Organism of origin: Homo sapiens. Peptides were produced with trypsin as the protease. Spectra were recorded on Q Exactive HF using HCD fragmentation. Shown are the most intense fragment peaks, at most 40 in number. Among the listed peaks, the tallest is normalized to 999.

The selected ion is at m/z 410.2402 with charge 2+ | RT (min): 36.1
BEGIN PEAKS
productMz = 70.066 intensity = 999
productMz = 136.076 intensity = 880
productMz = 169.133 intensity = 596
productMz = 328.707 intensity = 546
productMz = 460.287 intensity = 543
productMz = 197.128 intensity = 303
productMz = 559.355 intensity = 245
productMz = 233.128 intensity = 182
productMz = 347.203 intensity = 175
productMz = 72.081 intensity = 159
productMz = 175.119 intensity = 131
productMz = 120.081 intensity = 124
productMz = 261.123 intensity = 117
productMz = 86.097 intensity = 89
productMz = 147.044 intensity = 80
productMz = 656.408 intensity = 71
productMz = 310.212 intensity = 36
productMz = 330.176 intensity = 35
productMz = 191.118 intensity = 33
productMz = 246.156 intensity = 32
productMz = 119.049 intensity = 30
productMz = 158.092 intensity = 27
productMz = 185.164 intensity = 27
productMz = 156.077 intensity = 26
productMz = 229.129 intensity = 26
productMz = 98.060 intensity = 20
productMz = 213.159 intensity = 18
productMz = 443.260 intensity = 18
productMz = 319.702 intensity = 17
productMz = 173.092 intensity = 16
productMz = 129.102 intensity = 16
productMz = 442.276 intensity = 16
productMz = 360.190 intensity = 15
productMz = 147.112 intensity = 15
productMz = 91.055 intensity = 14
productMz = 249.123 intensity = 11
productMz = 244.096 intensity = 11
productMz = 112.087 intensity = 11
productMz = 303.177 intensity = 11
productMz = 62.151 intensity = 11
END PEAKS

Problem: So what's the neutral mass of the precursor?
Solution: Subtract 1.00728 from the m/z and multiply the result by 2: 818.466 Da.

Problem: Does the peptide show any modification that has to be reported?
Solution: No reportable modification.

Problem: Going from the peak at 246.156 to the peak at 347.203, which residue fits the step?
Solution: The spacing comes out at 101.047. That corresponds to threonine (T), residue mass 101.048.

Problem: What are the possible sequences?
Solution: YPVLTAR
Assignment confidence: very high, 99%

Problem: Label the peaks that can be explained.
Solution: 70.066 is imm P, 72.081 is imm V, 86.097 is imm L/I, 112.087 is imm R-NH3, 136.076 is imm Y, 158.092 is y1-NH3, 169.133 is internal PV-CO, 173.092 is internal TA, 175.119 is y1, 185.164 is internal VL-CO, 197.128 is internal PV, 213.159 is internal VL, 229.129 is y2-NH3, 233.128 is a2, 246.156 is y2, 261.123 is b2, 310.212 is internal PVL, 319.702 is y6-H2O^2+, 328.707 is y6^2+, 330.176 is y3-NH3, 347.203 is y3, 360.190 is b3, 442.276 is y4-H2O, 443.260 is y4-NH3, 460.287 is y4, 559.355 is y5, 656.408 is y6

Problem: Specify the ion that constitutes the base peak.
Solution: The m/z 70.066 peak is imm P, meaning the immonium ion of proline.

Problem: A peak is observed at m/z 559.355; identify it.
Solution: That peak, m/z 559.355, is y5: the last 5 residues (VLTAR), charge 1+.

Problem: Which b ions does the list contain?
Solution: b2 and b3.

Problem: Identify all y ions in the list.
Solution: y1, y2, y3, y4, y5 and y6.